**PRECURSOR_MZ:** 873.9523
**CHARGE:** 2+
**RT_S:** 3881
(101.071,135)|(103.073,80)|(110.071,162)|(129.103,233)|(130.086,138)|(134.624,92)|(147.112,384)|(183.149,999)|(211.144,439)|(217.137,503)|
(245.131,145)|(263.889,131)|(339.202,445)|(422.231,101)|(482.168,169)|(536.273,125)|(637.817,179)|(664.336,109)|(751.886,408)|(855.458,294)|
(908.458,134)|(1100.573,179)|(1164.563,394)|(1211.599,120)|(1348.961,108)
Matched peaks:
147.112 y1 +K
536.273 y4 +M(+15.99)LE
664.336 y5 +Q
908.458 y7 +ML
1164.563 y10 +GAQ
751.886 y13++ +PLQ
245.131 b2 +ML
129.103 y1-H2O
130.086 y1-NH3
1100.573 y10-CH4SO
637.817 y11-H2O++
217.137 a2
183.149 int LP-CO
211.144 int LP
339.202 int PLQ
101.071 immonium Q
Rank 1: MLPLQGAQMLQM(+15.99)LEK (0.90)
Modifications: oxidation on M12; Intensity explained: 80%; Bond coverage: 6 of 14; From protein: Glycine N-acyltransferase (GLYAT, Q6IB77); Protein's organism: Homo sapiens; Precursor neutral mass: 1745.890 Da; Order not fixed by the main ion series: M1-L2, P3-Q5, G6-Q8, M9-L10, M12-E14

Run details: The sample is from Homo sapiens. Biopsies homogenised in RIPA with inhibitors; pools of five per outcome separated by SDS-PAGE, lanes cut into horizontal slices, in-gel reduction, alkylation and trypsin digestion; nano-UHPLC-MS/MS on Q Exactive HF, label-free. Digestion was done with trypsin. Acquisition was done on Q Exactive HF.